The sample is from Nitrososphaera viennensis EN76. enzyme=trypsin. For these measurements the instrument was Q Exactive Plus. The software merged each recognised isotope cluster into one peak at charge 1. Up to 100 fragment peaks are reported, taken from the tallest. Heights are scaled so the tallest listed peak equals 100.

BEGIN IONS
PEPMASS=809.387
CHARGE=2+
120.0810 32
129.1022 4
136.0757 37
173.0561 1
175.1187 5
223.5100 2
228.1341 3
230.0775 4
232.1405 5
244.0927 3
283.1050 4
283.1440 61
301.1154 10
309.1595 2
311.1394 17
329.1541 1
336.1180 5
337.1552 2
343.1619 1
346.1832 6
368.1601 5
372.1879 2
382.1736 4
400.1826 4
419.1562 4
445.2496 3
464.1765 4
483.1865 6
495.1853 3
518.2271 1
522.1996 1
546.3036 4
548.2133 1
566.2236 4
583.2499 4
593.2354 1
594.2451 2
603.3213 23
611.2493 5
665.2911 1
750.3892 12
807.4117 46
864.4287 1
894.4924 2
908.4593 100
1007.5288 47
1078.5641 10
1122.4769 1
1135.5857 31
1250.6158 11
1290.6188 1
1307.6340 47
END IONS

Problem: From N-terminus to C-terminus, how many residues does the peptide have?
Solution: Residues: 16.

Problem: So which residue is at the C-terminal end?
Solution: Arginine, written R.

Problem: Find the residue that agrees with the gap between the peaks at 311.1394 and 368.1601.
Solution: The distance between the peaks is 57.0207, which fits the residue mass of glycine (G), 57.0215.

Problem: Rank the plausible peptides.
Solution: FYGDGAVTGFGTVNGR, secure

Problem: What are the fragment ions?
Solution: y1 175.1187 | y2 232.1405 | y3 346.1832 | y4 445.2496 | y5 546.3036 | y6 603.3213 | y7 750.3892 | y8 807.4117 | y9 908.4593 | y10 1007.5288 | y11 1078.5641 | y12 1135.5857 | y13 1250.6158 | y14 1307.6340 | b2 311.1394 | b3 368.1601 | b4 483.1865 | b6 611.2493 | y3-NH3 329.1541 | y14-NH3 1290.6188 | b5-H2O 522.1996 | b6-H2O 593.2354 | a2 283.1440 | a6 583.2499 | int(GD) 173.0561 | int(GAV) 228.1341 | int(GDG) 230.0775 | int(DGA) 244.0927 | int(GDGA) 301.1154 | int(YGD) 336.1180 | int(DGAV) 343.1619 | int(GTVN) 372.1879 | imm. F 120.0810 | imm. Y 136.0757

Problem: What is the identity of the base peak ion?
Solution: It is y9 at m/z 908.4593: the last 9 residues (TGFGTVNGR), charge 1+.

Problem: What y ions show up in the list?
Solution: y1, y2, y3, y4, y5, y6, y7, y8, y9, y10, y11, y12, y13 and y14.